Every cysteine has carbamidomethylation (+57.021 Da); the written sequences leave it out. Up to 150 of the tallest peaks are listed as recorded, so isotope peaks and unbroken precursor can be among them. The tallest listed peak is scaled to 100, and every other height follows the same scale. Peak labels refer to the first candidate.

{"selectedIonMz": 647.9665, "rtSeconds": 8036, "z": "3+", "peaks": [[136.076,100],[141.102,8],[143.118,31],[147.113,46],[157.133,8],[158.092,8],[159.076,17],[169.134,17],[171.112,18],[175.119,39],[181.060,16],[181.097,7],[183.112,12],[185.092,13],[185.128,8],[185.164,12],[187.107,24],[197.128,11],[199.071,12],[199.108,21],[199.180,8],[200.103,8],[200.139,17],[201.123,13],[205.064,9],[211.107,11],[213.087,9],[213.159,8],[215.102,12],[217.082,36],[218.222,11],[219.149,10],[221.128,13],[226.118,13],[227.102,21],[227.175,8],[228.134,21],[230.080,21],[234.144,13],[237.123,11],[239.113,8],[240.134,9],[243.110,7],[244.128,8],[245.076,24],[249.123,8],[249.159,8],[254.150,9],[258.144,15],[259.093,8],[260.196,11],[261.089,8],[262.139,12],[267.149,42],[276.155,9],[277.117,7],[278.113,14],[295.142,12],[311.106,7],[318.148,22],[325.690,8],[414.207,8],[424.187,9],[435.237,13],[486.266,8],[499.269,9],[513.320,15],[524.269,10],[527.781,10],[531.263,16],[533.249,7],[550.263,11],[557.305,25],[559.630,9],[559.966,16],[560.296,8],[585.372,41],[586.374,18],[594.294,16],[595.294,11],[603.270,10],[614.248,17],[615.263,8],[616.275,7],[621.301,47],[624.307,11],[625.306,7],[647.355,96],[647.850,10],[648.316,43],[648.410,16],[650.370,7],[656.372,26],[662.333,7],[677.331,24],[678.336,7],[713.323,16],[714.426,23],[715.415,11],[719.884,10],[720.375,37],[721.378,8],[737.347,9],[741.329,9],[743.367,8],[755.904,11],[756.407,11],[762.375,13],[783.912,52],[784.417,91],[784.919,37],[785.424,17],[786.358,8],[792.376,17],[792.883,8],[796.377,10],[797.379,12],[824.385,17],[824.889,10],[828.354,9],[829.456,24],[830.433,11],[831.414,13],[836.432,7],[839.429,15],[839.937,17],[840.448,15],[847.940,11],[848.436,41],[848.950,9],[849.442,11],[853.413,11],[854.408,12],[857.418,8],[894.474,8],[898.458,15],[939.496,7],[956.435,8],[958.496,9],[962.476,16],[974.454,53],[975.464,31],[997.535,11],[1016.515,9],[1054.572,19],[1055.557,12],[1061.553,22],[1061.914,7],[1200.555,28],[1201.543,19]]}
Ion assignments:
147.113: y1
258.144: y2-18
267.149: a2
276.155: y2
295.142: b2
424.187: b3
499.269: y9-64^2
531.263: y9^2
792.376: y14-64^2
792.883: y14-64^2 13C
824.385: y14^2
824.889: y14^2 13C
997.535: y9-64
What it could be:
1) FFEEVNDPM[Oxidation]KNDALEK	0.90
Mods: oxidation on M9 | Precursor mass error: -2.5 ppm | Intensity explained: 9% | Backbone bonds with an ion: 5 of 15 | Neutral mass: 1940.878 Da
Further peaks fit a co-eluting peptide: LGM[Oxidation]LYM[Oxidation]PEPDTHYVDK [z=3] - b2 171.112, y2 262.139, b3 318.148, y4 524.269, b5 594.294, b6 741.329, y6 762.375, y8 974.454, y10 1200.555

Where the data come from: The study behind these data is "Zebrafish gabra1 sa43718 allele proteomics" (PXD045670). In terms of species, the sample is from Danio rerio. TCA precipitation, PreOmics iST tryptic digestion, C18 nanoLC (180 min gradient), Q Exactive Plus DDA top10 positive mode, label-free spectral counts. The sample: material: whole brain homogenate. Protease for the digest: trypsin.